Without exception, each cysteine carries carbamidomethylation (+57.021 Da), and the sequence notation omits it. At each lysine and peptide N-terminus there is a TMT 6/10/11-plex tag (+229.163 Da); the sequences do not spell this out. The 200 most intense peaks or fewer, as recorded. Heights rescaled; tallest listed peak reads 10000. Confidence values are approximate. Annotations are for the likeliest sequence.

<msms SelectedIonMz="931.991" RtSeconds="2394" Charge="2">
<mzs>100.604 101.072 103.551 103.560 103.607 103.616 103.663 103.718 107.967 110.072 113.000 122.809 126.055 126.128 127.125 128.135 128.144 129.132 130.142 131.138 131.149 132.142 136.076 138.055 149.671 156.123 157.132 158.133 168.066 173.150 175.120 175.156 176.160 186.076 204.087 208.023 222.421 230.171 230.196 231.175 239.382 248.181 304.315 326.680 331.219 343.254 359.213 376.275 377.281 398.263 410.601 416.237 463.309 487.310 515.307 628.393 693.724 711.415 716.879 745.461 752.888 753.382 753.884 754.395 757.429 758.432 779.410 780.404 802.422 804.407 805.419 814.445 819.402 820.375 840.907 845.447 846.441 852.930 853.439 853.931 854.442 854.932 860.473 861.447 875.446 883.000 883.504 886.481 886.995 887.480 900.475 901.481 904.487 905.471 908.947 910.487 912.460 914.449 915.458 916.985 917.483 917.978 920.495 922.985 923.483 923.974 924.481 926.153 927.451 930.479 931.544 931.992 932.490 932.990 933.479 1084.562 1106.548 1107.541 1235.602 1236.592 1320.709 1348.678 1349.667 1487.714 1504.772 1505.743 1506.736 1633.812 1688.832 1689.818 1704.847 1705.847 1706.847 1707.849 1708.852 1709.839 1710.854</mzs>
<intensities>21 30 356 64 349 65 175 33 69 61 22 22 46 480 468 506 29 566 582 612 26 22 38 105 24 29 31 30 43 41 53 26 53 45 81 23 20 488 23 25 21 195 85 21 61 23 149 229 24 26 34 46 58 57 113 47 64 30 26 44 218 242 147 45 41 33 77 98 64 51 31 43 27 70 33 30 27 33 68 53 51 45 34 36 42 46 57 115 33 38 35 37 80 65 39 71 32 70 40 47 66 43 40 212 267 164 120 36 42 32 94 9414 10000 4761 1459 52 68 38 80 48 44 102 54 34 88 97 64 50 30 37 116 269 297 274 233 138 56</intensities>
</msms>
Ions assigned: 376.275 y(1), 463.309 y(2), 1084.562 y(7), 1235.602 y(8), 1348.678 y(9), 1504.772 y(11), 752.888 y(11)++, 359.213 b(1), 416.237 b(2), 515.307 b(3), 628.393 b(4), 779.410 b(5), 1487.714 b(11), 331.219 a(1), 487.310 a(3), 922.985 precursor-H2O++, 923.483 precursor-NH3++, 931.992 precursor++, 101.072 immonium Q, 230.171 tag ion, 126.128 reporter, 127.125 reporter, 128.135 reporter, 129.132 reporter, 130.142 reporter, 131.138 reporter, 131.149 reporter, 132.142 reporter iso1, 231.175 tag ion iso1, 377.281 y(1) iso1, 932.490 precursor++ iso1, 932.990 precursor++ iso2
Peptide: EGVIECSFVQSK with a sodium ion in place of a proton (+21.982 Da); the site is not settled (90%)

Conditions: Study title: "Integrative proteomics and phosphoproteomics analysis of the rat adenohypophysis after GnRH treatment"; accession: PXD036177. Sample source (organism): Rattus norvegicus. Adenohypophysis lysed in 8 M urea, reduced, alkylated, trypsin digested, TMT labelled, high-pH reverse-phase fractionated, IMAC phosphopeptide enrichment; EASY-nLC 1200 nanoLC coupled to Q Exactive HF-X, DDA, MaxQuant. The sample: material: adenohypophysis; multiplexed conditions: negative control and GnRH (gonadorelin) treated. Proteins were digested with trypsin. Frag. method: HCD.